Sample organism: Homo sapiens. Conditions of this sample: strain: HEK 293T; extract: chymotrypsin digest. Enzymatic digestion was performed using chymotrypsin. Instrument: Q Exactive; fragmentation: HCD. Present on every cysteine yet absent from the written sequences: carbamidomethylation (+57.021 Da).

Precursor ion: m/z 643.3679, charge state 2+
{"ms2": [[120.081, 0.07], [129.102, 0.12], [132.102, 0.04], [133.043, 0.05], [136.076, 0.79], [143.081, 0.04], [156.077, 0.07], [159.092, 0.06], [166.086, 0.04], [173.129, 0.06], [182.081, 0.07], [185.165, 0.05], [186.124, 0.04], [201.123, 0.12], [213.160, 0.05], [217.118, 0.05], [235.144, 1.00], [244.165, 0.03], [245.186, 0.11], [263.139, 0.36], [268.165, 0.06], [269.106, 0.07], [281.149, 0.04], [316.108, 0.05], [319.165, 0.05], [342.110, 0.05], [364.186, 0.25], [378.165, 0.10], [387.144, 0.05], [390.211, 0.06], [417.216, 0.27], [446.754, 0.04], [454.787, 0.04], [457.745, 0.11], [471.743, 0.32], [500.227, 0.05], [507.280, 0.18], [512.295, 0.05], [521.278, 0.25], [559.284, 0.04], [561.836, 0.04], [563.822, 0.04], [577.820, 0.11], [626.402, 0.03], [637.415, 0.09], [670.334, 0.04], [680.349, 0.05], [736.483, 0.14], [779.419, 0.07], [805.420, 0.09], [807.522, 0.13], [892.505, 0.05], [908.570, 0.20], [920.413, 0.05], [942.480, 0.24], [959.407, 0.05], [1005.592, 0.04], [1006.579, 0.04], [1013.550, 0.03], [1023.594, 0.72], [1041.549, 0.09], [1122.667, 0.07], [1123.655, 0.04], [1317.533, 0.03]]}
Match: YVDTAVRHVLL
Estimated confidence: 0.99
Alternative assignments: none
Theoretical neutral mass: 1284.7190 Da
From protein: Small ribosomal subunit protein uS3 (RPS3, P23396)
Protein positions: 167-177
Taxon: Homo sapiens
Neutral mass: 1284.721 Da
Order not fixed by the main ion series: none
Fragment assignments:
y1: 132.102
imm. Y: 136.076
internal-VL-CO: 185.165
internal-VL: 213.160
a2: 235.144
y2: 245.186
b2: 263.139
b3: 378.165
y8++: 454.787
b8++: 471.743
b9++: 521.278
y10++: 561.836
b10++: 577.820
y5: 637.415
y6: 736.483
b7: 805.420
y7: 807.522
y8: 908.570
b8: 942.480
y9-H2O: 1005.592
a9: 1013.550
y9: 1023.594
b9: 1041.549
y10: 1122.667